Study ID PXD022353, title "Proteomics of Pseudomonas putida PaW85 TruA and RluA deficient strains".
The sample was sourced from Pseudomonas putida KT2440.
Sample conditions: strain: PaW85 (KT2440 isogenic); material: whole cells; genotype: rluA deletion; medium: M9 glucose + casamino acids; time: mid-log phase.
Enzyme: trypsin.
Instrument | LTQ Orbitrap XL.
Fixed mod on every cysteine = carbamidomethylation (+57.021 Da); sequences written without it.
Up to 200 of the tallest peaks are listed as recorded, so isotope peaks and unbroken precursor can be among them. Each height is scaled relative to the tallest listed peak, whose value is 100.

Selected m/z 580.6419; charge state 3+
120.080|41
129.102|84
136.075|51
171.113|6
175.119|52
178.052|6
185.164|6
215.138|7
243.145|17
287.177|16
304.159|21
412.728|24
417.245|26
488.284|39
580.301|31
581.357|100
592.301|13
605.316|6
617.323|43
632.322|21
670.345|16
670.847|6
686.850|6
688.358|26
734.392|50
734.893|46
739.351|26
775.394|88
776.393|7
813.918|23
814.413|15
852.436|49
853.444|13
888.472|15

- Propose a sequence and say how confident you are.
  * LGCISHALLSAEAIER - 0.99

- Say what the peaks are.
  b2 at 171.113 | y1 at 175.119 | y2 at 304.159 | y3 at 417.245 | y4 at 488.284 | y5 at 617.323 | y6-18 at 670.345 | y6 at 688.358 | b7 at 739.351 | y7 at 775.394 | y7 M+1 at 776.393 | y15^2+ at 813.918 | y15^2+ M+1 at 814.413 | b8 at 852.436 | b8 M+1 at 853.444 | y8 at 888.472

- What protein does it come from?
  ATP-dependent dethiobiotin synthetase BioD (bioD, Q88QW8), residues 151 to 166.

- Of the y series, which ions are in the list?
  y1, y2, y3, y4, y5, y6, y7, y8 and y15.

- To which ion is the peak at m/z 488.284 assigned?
  m/z 488.284 is assigned as y4, that is, the last 4 residues (AIER), charge 1+.